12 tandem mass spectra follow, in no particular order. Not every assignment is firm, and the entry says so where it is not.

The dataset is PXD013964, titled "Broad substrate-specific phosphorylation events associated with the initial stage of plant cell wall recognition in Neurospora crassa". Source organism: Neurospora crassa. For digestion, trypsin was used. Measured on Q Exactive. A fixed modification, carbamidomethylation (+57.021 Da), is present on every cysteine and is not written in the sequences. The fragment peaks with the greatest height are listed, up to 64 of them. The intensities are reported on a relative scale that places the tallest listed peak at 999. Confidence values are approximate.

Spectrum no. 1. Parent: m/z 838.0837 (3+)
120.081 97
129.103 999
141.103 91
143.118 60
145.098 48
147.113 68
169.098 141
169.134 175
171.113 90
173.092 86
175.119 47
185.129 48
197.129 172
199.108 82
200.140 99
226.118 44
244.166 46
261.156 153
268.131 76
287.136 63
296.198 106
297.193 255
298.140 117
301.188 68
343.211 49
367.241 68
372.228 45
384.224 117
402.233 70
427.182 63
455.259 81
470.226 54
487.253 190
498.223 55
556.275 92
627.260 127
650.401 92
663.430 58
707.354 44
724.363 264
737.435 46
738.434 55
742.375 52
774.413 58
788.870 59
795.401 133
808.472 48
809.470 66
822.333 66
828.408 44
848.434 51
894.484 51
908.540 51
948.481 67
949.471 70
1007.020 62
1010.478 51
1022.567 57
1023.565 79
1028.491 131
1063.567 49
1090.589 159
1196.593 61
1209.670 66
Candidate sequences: {"KTATPAEEAEPAKPVVAPAS(ph)PENK": 0.99}
What each peak is:
120.081 97 none
129.103 999 y1-H2O
141.103 91 none
143.118 60 none
145.098 48 none
147.113 68 y1
169.098 141 none
169.134 175 none
171.113 90 none
173.092 86 none
175.119 47 none
185.129 48 none
197.129 172 none
199.108 82 none
200.140 99 none
226.118 44 none
244.166 46 none
261.156 153 y2
268.131 76 none
287.136 63 none
296.198 106 internal PVV
297.193 255 internal PAK
298.140 117 internal PAE
301.188 68 b3
343.211 49 none
367.241 68 none
372.228 45 none
384.224 117 b4-H2O
402.233 70 b4
427.182 63 internal PAEE
455.259 81 none
470.226 54 y4-NH3
487.253 190 y4
498.223 55 internal PAEEA
556.275 92 y5-H3PO4
627.260 127 internal PAEEAE
650.401 92 none
663.430 58 none
707.354 44 none
724.363 264 y7-H3PO4
737.435 46 none
738.434 55 none
742.375 52 none
774.413 58 none
788.870 59 none
795.401 133 y8-H3PO4
808.472 48 none
809.470 66 none
822.333 66 y7
828.408 44 b8
848.434 51 none
894.484 51 b18++
908.540 51 none
948.481 67 none
949.471 70 none
1007.020 62 y20-H3PO4++
1010.478 51 b10-H2O
1022.567 57 none
1023.565 79 none
1028.491 131 b10
1063.567 49 none
1090.589 159 y11-H3PO4
1196.593 61 b12
1209.670 66 none

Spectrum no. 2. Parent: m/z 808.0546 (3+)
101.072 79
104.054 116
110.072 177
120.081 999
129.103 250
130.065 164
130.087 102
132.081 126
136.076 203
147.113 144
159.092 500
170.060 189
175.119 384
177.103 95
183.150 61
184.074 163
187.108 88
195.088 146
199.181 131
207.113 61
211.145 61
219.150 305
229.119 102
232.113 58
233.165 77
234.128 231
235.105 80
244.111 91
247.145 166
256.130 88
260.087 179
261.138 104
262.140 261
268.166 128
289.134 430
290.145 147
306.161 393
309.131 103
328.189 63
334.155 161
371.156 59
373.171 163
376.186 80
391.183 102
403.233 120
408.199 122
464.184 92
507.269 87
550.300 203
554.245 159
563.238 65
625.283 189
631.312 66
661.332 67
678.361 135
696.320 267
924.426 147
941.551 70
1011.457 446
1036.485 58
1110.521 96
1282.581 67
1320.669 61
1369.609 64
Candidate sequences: {"WFMNSLGHEGLNNLLAAYEDK": 0.90}
What each peak is:
101.072 79 none
104.054 116 imm. M
110.072 177 imm. H
120.081 999 imm. F
129.103 250 y1-H2O
130.065 164 none
130.087 102 y1-NH3
132.081 126 none
136.076 203 imm. Y
147.113 144 y1
159.092 500 imm. W
170.060 189 none
175.119 384 none
177.103 95 none
183.150 61 none
184.074 163 none
187.108 88 none
195.088 146 none
199.181 131 none
207.113 61 none
211.145 61 none
219.150 305 none
229.119 102 none
232.113 58 none
233.165 77 none
234.128 231 none
235.105 80 none
244.111 91 none
247.145 166 none
256.130 88 none
260.087 179 none
261.138 104 none
262.140 261 y2
268.166 128 none
289.134 430 none
290.145 147 none
306.161 393 a2
309.131 103 none
328.189 63 none
334.155 161 b2
371.156 59 none
373.171 163 y3-H2O
376.186 80 none
391.183 102 y3
403.233 120 none
408.199 122 none
464.184 92 none
507.269 87 none
550.300 203 none
554.245 159 y4
563.238 65 none
625.283 189 y5
631.312 66 none
661.332 67 none
678.361 135 none
696.320 267 y6
924.426 147 none
941.551 70 none
1011.457 446 none
1036.485 58 y19-NH3++
1110.521 96 none
1282.581 67 none
1320.669 61 y12
1369.609 64 b12-NH3

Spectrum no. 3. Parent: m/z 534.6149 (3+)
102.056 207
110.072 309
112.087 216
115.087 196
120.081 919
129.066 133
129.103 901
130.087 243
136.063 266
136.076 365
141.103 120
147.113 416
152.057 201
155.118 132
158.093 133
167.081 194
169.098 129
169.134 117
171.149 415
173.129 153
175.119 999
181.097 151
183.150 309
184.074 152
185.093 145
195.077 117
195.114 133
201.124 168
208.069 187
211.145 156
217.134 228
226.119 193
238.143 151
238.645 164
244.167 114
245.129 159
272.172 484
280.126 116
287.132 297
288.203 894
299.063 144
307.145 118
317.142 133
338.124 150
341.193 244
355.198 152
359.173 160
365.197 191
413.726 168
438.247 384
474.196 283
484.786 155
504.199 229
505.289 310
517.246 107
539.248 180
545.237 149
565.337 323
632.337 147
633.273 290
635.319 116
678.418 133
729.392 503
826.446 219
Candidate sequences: {"LSAT(ph)PILPPQTDLR": 0.95}
What each peak is:
102.056 207 none
110.072 309 none
112.087 216 imm. R-NH3
115.087 196 none
120.081 919 none
129.066 133 none
129.103 901 none
130.087 243 none
136.063 266 none
136.076 365 none
141.103 120 none
147.113 416 none
152.057 201 none
155.118 132 none
158.093 133 y1-NH3
167.081 194 none
169.098 129 none
169.134 117 none
171.149 415 none
173.129 153 a2
175.119 999 y1
181.097 151 none
183.150 309 none
184.074 152 none
185.093 145 none
195.077 117 none
195.114 133 none
201.124 168 b2
208.069 187 none
211.145 156 none
217.134 228 none
226.119 193 none
238.143 151 none
238.645 164 none
244.167 114 a3
245.129 159 none
272.172 484 none
280.126 116 none
287.132 297 none
288.203 894 y2
299.063 144 none
307.145 118 none
317.142 133 none
338.124 150 none
341.193 244 none
355.198 152 b4-H3PO4
359.173 160 none
365.197 191 y6++
413.726 168 y7++
438.247 384 none
474.196 283 none
484.786 155 none
504.199 229 none
505.289 310 none
517.246 107 none
539.248 180 internal PPQTD
545.237 149 none
565.337 323 b6-H3PO4
632.337 147 y5
633.273 290 none
635.319 116 none
678.418 133 b7-H3PO4
729.392 503 y6
826.446 219 y7

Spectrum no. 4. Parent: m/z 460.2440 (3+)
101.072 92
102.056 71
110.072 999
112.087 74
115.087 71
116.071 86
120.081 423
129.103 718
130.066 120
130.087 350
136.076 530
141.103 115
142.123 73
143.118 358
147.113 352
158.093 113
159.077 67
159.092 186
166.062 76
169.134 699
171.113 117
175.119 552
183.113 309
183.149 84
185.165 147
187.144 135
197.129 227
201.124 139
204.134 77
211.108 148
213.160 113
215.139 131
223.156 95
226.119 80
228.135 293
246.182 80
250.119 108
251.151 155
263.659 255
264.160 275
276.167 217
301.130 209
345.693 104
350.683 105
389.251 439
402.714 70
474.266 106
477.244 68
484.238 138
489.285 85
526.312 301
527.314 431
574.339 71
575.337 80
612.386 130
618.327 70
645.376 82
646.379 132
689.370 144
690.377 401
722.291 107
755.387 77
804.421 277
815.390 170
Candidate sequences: {"IRWAYADWLGK": 0.90}
What each peak is:
101.072 92 none
102.056 71 none
110.072 999 none
112.087 74 imm. R-NH3
115.087 71 none
116.071 86 none
120.081 423 none
129.103 718 y1-H2O
130.066 120 none
130.087 350 y1-NH3
136.076 530 imm. Y
141.103 115 none
142.123 73 none
143.118 358 none
147.113 352 y1
158.093 113 none
159.077 67 none
159.092 186 imm. W
166.062 76 none
169.134 699 none
171.113 117 none
175.119 552 none
183.113 309 none
183.149 84 none
185.165 147 none
187.144 135 none
197.129 227 none
201.124 139 none
204.134 77 y2
211.108 148 none
213.160 113 none
215.139 131 none
223.156 95 none
226.119 80 none
228.135 293 none
246.182 80 none
250.119 108 none
251.151 155 none
263.659 255 none
264.160 275 b4++
276.167 217 none
301.130 209 none
345.693 104 b5++
350.683 105 none
389.251 439 none
402.714 70 none
474.266 106 none
477.244 68 none
484.238 138 none
489.285 85 none
526.312 301 none
527.314 431 b4
574.339 71 none
575.337 80 none
612.386 130 none
618.327 70 y5
645.376 82 none
646.379 132 none
689.370 144 y6
690.377 401 b5
722.291 107 none
755.387 77 none
804.421 277 none
815.390 170 none

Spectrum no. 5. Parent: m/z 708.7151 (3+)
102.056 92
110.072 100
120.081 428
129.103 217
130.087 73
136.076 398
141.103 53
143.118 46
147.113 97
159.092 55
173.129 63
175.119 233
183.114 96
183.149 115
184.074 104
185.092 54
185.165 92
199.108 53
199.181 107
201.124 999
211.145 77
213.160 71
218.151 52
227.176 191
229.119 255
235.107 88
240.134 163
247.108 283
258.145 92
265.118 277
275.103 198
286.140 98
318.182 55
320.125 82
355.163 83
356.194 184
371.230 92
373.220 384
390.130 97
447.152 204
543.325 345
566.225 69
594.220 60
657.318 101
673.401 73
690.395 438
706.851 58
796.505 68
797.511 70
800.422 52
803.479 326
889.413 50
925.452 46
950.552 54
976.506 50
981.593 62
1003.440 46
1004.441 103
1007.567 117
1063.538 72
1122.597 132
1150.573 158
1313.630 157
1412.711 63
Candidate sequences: {"DLGSLLLVYSSTSDREGLAK": 0.99}
What each peak is:
102.056 92 imm. E
110.072 100 none
120.081 428 none
129.103 217 y1-H2O
130.087 73 y1-NH3
136.076 398 imm. Y
141.103 53 none
143.118 46 none
147.113 97 y1
159.092 55 none
173.129 63 none
175.119 233 none
183.114 96 none
183.149 115 none
184.074 104 none
185.092 54 none
185.165 92 none
199.108 53 none
199.181 107 none
201.124 999 a2
211.145 77 none
213.160 71 none
218.151 52 y2
227.176 191 none
229.119 255 b2
235.107 88 none
240.134 163 none
247.108 283 none
258.145 92 a3
265.118 277 none
275.103 198 none
286.140 98 b3
318.182 55 none
320.125 82 none
355.163 83 b4-H2O
356.194 184 none
371.230 92 y4-NH3
373.220 384 none
390.130 97 none
447.152 204 none
543.325 345 none
566.225 69 none
594.220 60 none
657.318 101 y12++
673.401 73 y6
690.395 438 none
706.851 58 y13++
796.505 68 none
797.511 70 none
800.422 52 none
803.479 326 none
889.413 50 none
925.452 46 none
950.552 54 none
976.506 50 y9
981.593 62 none
1003.440 46 none
1004.441 103 none
1007.567 117 none
1063.538 72 y10
1122.597 132 none
1150.573 158 y11
1313.630 157 y12
1412.711 63 y13

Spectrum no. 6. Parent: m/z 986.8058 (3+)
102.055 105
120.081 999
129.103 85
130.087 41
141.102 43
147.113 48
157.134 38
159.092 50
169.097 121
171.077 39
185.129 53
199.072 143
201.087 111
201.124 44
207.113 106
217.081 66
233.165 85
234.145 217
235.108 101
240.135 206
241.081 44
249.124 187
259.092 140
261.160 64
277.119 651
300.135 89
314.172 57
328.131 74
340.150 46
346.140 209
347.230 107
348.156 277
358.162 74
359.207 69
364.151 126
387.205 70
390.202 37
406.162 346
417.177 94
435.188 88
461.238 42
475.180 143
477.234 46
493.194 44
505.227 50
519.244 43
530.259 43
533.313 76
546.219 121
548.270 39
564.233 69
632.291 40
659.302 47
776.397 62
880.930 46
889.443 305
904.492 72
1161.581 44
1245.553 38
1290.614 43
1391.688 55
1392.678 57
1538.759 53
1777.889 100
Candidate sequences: {"ESFEALFEEVPAAFTEQEKNEWLSK": 0.99}
What each peak is:
102.055 105 a1
120.081 999 imm. F
129.103 85 y1-H2O
130.087 41 y1-NH3
141.102 43 internal PA-CO
147.113 48 y1
157.134 38 internal AL-CO
159.092 50 imm. W
169.097 121 internal PA
171.077 39 none
185.129 53 internal AL
199.072 143 b2-H2O
201.087 111 internal EA
201.124 44 internal LS
207.113 106 internal SF-CO
217.081 66 b2
233.165 85 internal LF-CO
234.145 217 y2
235.108 101 internal SF
240.135 206 internal PAA
241.081 44 internal EE-H2O
249.124 187 internal FT
259.092 140 internal EE
261.160 64 internal LF
277.119 651 internal FE
300.135 89 none
314.172 57 internal EAL
328.131 74 none
340.150 46 internal EEV-H2O
346.140 209 b3-H2O
347.230 107 y3
348.156 277 internal FEA
358.162 74 internal EEV
359.207 69 none
364.151 126 b3
387.205 70 internal WLS
390.202 37 internal LFE
406.162 346 internal FEE
417.177 94 none
435.188 88 internal SFEA
461.238 42 internal FEAL
475.180 143 b4-H2O
477.234 46 none
493.194 44 b4
505.227 50 internal FEEV
519.244 43 internal LFEE
530.259 43 none
533.313 76 y4
546.219 121 b5-H2O
548.270 39 none
564.233 69 b5
632.291 40 none
659.302 47 b6-H2O
776.397 62 y6
880.930 46 y15-NH3++
889.443 305 y15++
904.492 72 y7
1161.581 44 y9
1245.553 38 none
1290.614 43 none
1391.688 55 y11
1392.678 57 none
1538.759 53 y12
1777.889 100 y15

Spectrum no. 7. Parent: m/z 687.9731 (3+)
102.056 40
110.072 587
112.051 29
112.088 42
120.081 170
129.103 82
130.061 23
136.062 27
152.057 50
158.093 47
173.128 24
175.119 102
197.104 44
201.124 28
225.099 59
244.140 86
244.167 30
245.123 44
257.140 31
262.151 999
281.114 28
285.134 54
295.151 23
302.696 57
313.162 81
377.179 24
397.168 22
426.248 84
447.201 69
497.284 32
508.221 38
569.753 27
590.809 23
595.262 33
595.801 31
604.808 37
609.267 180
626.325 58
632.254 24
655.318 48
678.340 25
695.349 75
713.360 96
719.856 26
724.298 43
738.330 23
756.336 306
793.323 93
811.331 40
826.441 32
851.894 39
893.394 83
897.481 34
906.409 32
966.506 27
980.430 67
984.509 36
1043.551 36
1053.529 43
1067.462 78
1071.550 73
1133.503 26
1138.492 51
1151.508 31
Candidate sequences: {"RSS(ph)IAESLASSHFTMDSR": 0.70, "RS(ph)SIAESLASSHFTMDSR": 0.30}
What each peak is under the best match:
102.056 40 imm. E
110.072 587 imm. H
112.051 29 none
112.088 42 imm. R-NH3
120.081 170 imm. F
129.103 82 none
130.061 23 none
136.062 27 none
152.057 50 none
158.093 47 y1-NH3
173.128 24 internal SL-CO
175.119 102 y1
197.104 44 internal SH-CO
201.124 28 internal SL
225.099 59 internal SH
244.140 86 b2
244.167 30 none
245.123 44 y2-NH3
257.140 31 internal HF-CO
262.151 999 y2
281.114 28 none
285.134 54 internal HF
295.151 23 none
302.696 57 none
313.162 81 b3-H3PO4
377.179 24 y3
397.168 22 b7-H2O++
426.248 84 b4-H3PO4
447.201 69 y7++
497.284 32 b5-H3PO4
508.221 38 y4
569.753 27 y10++
590.809 23 none
595.262 33 b5
595.801 31 none
604.808 37 b12-H3PO4++
609.267 180 y5
626.325 58 b6-H3PO4
632.254 24 none
655.318 48 precursor-H3PO4+++
678.340 25 b13-H3PO4++
695.349 75 none
713.360 96 b7-H3PO4
719.856 26 none
724.298 43 b6
738.330 23 y6-H2O
756.336 306 y6
793.323 93 b7-H2O
811.331 40 b7
826.441 32 b8-H3PO4
851.894 39 b16-H3PO4++
893.394 83 y7
897.481 34 b9-H3PO4
906.409 32 b8-H2O
966.506 27 none
980.430 67 y8
984.509 36 b10-H3PO4
1043.551 36 none
1053.529 43 none
1067.462 78 y9
1071.550 73 b11-H3PO4
1133.503 26 none
1138.492 51 y10
1151.508 31 b11-H2O

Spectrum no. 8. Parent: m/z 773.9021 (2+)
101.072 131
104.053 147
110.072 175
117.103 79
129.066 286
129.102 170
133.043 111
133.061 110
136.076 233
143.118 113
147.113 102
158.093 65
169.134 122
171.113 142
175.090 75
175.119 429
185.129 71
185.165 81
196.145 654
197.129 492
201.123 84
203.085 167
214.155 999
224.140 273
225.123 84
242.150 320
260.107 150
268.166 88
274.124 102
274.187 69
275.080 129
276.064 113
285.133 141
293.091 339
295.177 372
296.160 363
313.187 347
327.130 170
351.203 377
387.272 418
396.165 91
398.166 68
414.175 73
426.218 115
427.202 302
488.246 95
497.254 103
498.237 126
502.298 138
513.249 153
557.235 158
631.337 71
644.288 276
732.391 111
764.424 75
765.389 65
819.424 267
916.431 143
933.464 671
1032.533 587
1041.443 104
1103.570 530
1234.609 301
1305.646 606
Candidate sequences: {"QIAMAVNSTEDLVR": 0.99}
What each peak is:
101.072 131 a1
104.053 147 imm. M
110.072 175 none
117.103 79 none
129.066 286 none
129.102 170 none
133.043 111 none
133.061 110 none
136.076 233 none
143.118 113 internal AV-CO
147.113 102 none
158.093 65 y1-NH3
169.134 122 none
171.113 142 internal AV
175.090 75 internal AM-CO
175.119 429 y1
185.129 71 internal IA
185.165 81 none
196.145 654 none
197.129 492 none
201.123 84 none
203.085 167 internal AM
214.155 999 a2
224.140 273 b2-H2O
225.123 84 b2-NH3
242.150 320 b2
260.107 150 none
268.166 88 none
274.124 102 internal AMA
274.187 69 y2
275.080 129 none
276.064 113 none
285.133 141 none
293.091 339 none
295.177 372 b3-H2O
296.160 363 b3-NH3
313.187 347 b3
327.130 170 none
351.203 377 none
387.272 418 y3
396.165 91 none
398.166 68 none
414.175 73 none
426.218 115 b4-H2O
427.202 302 b4-NH3
488.246 95 none
497.254 103 b5-H2O
498.237 126 b5-NH3
502.298 138 y4
513.249 153 none
557.235 158 none
631.337 71 y5
644.288 276 none
732.391 111 y6
764.424 75 none
765.389 65 precursor-NH3++
819.424 267 y7
916.431 143 y8-NH3
933.464 671 y8
1032.533 587 y9
1041.443 104 none
1103.570 530 y10
1234.609 301 y11
1305.646 606 y12

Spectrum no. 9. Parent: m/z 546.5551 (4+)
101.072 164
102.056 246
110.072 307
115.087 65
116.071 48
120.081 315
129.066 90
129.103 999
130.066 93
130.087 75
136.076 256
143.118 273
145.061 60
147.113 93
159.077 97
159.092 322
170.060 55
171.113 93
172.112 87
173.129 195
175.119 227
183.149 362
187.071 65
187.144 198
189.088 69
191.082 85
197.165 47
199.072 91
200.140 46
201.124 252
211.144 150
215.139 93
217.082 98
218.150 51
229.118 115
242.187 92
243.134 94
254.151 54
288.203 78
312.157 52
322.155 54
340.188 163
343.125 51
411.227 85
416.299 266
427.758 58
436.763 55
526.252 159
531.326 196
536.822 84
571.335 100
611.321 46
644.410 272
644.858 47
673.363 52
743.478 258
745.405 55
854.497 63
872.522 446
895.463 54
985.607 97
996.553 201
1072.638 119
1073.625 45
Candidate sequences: {"LKPIEADAGSESIEVLDKIR": 0.99}
What each peak is:
101.072 164 none
102.056 246 imm. E
110.072 307 none
115.087 65 none
116.071 48 none
120.081 315 none
129.066 90 none
129.103 999 none
130.066 93 none
130.087 75 none
136.076 256 none
143.118 273 none
145.061 60 none
147.113 93 none
159.077 97 none
159.092 322 none
170.060 55 none
171.113 93 none
172.112 87 none
173.129 195 none
175.119 227 y1
183.149 362 none
187.071 65 none
187.144 198 none
189.088 69 none
191.082 85 none
197.165 47 none
199.072 91 none
200.140 46 y3-NH3++
201.124 252 none
211.144 150 none
215.139 93 none
217.082 98 none
218.150 51 b4-NH3++
229.118 115 none
242.187 92 b2
243.134 94 none
254.151 54 none
288.203 78 y2
312.157 52 none
322.155 54 none
340.188 163 internal PIE
343.125 51 none
411.227 85 b8-NH3++
416.299 266 y3
427.758 58 y7-H2O++
436.763 55 y7++
526.252 159 internal PIEAD
531.326 196 y4
536.822 84 y9++
571.335 100 none
611.321 46 none
644.410 272 y5
644.858 47 y11++
673.363 52 none
743.478 258 y6
745.405 55 none
854.497 63 none
872.522 446 y7
895.463 54 none
985.607 97 y8
996.553 201 none
1072.638 119 y9
1073.625 45 none

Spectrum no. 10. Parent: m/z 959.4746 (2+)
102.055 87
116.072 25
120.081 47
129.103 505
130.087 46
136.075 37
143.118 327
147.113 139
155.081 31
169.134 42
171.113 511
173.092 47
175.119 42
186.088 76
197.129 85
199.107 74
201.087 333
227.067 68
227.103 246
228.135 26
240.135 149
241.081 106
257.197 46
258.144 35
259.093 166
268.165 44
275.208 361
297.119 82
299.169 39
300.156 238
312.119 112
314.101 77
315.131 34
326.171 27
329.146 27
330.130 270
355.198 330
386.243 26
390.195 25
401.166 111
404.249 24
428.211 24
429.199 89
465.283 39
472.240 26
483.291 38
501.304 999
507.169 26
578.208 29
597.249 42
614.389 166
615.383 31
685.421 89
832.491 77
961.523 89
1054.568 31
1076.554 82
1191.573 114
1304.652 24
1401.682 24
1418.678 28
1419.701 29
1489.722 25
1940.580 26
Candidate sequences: {"VAEEANLDDEFALPEKK": 0.99}
What each peak is:
102.055 87 imm. E
116.072 25 none
120.081 47 imm. F
129.103 505 y1-H2O
130.087 46 y1-NH3
136.075 37 none
143.118 327 a2
147.113 139 y1
155.081 31 none
169.134 42 none
171.113 511 b2
173.092 47 internal AE-CO
175.119 42 none
186.088 76 internal AN
197.129 85 none
199.107 74 internal PE-CO
201.087 333 internal AE
227.067 68 none
227.103 246 internal PE
228.135 26 internal NL
240.135 149 internal EK-H2O
241.081 106 internal EE-H2O
257.197 46 y2-H2O
258.144 35 internal EK
259.093 166 internal EE
268.165 44 none
275.208 361 y2
297.119 82 internal EAN-H2O
299.169 39 internal ANL
300.156 238 b3
312.119 112 internal AEE-H2O
314.101 77 none
315.131 34 internal EAN
326.171 27 none
329.146 27 none
330.130 270 internal AEE
355.198 330 internal PEK
386.243 26 y3-H2O
390.195 25 none
401.166 111 internal AEEA
404.249 24 y3
428.211 24 internal EANL
429.199 89 b4
465.283 39 none
472.240 26 none
483.291 38 y4-H2O
501.304 999 y4
507.169 26 internal DDEF
578.208 29 none
597.249 42 b6-NH3
614.389 166 y5
615.383 31 none
685.421 89 y6
832.491 77 y7
961.523 89 y8
1054.568 31 none
1076.554 82 y9
1191.573 114 y10
1304.652 24 y11
1401.682 24 y12-NH3
1418.678 28 none
1419.701 29 none
1489.722 25 none
1940.580 26 none

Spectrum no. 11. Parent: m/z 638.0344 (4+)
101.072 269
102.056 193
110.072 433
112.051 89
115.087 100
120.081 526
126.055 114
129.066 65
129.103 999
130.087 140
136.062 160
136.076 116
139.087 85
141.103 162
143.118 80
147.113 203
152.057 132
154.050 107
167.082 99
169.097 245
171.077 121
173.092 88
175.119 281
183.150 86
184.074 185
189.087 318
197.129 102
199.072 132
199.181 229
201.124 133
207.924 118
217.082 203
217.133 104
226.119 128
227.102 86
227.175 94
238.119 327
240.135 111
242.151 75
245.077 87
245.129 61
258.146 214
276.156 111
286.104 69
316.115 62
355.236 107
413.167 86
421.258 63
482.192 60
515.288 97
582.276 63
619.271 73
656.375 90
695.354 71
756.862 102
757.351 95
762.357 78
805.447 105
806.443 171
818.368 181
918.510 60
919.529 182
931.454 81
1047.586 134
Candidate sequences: {"SES(ph)PAEDLKPFAEHLAQNNDEK": 0.85, "S(ph)ESPAEDLKPFAEHLAQNNDEK": 0.05}
What each peak is under the best match:
101.072 269 imm. Q
102.056 193 imm. E
110.072 433 imm. H
112.051 89 none
115.087 100 none
120.081 526 imm. F
126.055 114 none
129.066 65 none
129.103 999 y1-H2O
130.087 140 y1-NH3
136.062 160 none
136.076 116 none
139.087 85 none
141.103 162 none
143.118 80 none
147.113 203 y1
152.057 132 none
154.050 107 none
167.082 99 none
169.097 245 none
171.077 121 none
173.092 88 none
175.119 281 none
183.150 86 none
184.074 185 none
189.087 318 a2
197.129 102 none
199.072 132 b2-H2O
199.181 229 none
201.124 133 none
207.924 118 none
217.082 203 b2
217.133 104 none
226.119 128 none
227.102 86 none
227.175 94 none
238.119 327 none
240.135 111 none
242.151 75 none
245.077 87 none
245.129 61 none
258.146 214 y2-H2O
276.156 111 y2
286.104 69 b3-H3PO4
316.115 62 internal AED
355.236 107 none
413.167 86 internal PAED
421.258 63 none
482.192 60 none
515.288 97 none
582.276 63 none
619.271 73 y5
656.375 90 none
695.354 71 internal PFAEHL
756.862 102 y13++
757.351 95 none
762.357 78 none
805.447 105 none
806.443 171 none
818.368 181 y7
918.510 60 none
919.529 182 none
931.454 81 y8
1047.586 134 none

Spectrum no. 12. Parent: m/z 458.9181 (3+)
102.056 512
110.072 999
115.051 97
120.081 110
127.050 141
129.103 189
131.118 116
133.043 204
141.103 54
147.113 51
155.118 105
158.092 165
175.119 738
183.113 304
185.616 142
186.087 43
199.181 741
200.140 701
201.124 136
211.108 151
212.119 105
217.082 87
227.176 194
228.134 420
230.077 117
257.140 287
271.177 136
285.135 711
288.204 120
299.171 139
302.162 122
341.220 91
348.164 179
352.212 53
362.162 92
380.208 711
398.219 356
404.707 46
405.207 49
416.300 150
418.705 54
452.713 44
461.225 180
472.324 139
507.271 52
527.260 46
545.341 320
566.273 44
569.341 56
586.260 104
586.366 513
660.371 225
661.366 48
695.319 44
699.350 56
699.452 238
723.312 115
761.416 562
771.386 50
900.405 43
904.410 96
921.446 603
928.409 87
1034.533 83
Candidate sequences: {"LLNLCTDELKR": 0.98}
What each peak is:
102.056 512 imm. E
110.072 999 none
115.051 97 none
120.081 110 none
127.050 141 none
129.103 189 none
131.118 116 none
133.043 204 imm. C(cam)
141.103 54 none
147.113 51 none
155.118 105 none
158.092 165 y1-NH3
175.119 738 y1
183.113 304 none
185.616 142 none
186.087 43 none
199.181 741 a2
200.140 701 y3-NH3++
201.124 136 none
211.108 151 none
212.119 105 none
217.082 87 none
227.176 194 b2
228.134 420 none
230.077 117 none
257.140 287 none
271.177 136 none
285.135 711 none
288.204 120 none
299.171 139 none
302.162 122 none
341.220 91 b3
348.164 179 none
352.212 53 none
362.162 92 none
380.208 711 none
398.219 356 none
404.707 46 none
405.207 49 none
416.300 150 y3
418.705 54 none
452.713 44 y7-NH3++
461.225 180 y7++
472.324 139 none
507.271 52 none
527.260 46 none
545.341 320 y4
566.273 44 y9-NH3++
569.341 56 none
586.260 104 none
586.366 513 none
660.371 225 y5
661.366 48 none
695.319 44 none
699.350 56 none
699.452 238 none
723.312 115 none
761.416 562 y6
771.386 50 none
900.405 43 none
904.410 96 none
921.446 603 y7
928.409 87 none
1034.533 83 y8